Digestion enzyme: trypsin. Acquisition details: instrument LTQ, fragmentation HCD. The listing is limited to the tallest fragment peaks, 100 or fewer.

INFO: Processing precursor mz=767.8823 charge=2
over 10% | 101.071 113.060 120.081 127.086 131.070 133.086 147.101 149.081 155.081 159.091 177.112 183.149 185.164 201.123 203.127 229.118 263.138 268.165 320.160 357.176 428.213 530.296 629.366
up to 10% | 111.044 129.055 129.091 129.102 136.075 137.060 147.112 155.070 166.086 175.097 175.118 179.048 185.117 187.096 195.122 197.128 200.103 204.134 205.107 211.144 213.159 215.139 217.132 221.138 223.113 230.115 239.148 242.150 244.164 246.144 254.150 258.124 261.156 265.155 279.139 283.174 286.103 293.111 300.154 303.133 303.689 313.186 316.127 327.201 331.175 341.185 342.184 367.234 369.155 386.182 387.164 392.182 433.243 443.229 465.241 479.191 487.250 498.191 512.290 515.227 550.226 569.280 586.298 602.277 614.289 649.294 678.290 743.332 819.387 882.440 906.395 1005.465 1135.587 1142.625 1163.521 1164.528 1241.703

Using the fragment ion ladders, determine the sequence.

Charge 2+ and m/z 767.8823 put the neutral mass of the precursor at 1533.750 Da.

y ions in order from the C-terminus, measured from water plus a proton (19.018):
y1 166.086: +147.068 = F
y2 263.138: +97.052 = P
y3 320.160: +57.022 = G
y4 433.243: +113.083 = L/I
y5 530.296: +97.053 = P
y6 629.366: +99.070 = V
From the final y ion to the full peptide (MH+): 905.39 = an unassigned stretch

Series: b; read from: N-terminus; start: a proton (1.007):
b2 229.118: +228.111 = a gap that could be D + L/I, or E + V, or M + P
b3 357.176: +128.058 = Q
b4 428.213: +71.037 = A
b5 614.289: +186.076 = W
b6 743.332: +129.043 = E
b7 906.395: +163.063 = Y
b8 1005.465: +99.070 = V

These singly charged ions give only part of the sequence: [228.111 Da]QAWEYVPLGPF. L = Leu or Ile.

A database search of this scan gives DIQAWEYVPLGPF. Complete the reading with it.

228.111 = DI (calculated 228.111)
Peptide mass: 1533.750 Da (calculated).

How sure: 0.99
Peak identities: Imm-Q (101.071); Imm-F (120.081); int. GP-CO (127.086); Imm-Y (136.075); int. GP (155.081); Imm-W (159.091); y1 (166.086); int. PL-CO (183.149); int. VP (197.128); int. QA (200.103); a2 (201.123); int. PL (211.144); b2 (229.118); int. IQ (242.150); int. AW (258.124); y2 (263.138); int. PLG (268.165); int. EY (293.111); int. IQA (313.186); int. WE (316.127); y3 (320.160); b3 (357.176); int. VPLG (367.234); int. AWE-H2O (369.155); int. QAW (386.182); int. AWE (387.164); int. EYV (392.182); b4 (428.213); y4 (433.243); int. WEY (479.191); int. QAWE (515.227); y5 (530.296); int. AWEY (550.226); a5 (586.298); b5 (614.289); y6 (629.366); b6 (743.332); b7 (906.395); b8 (1005.465)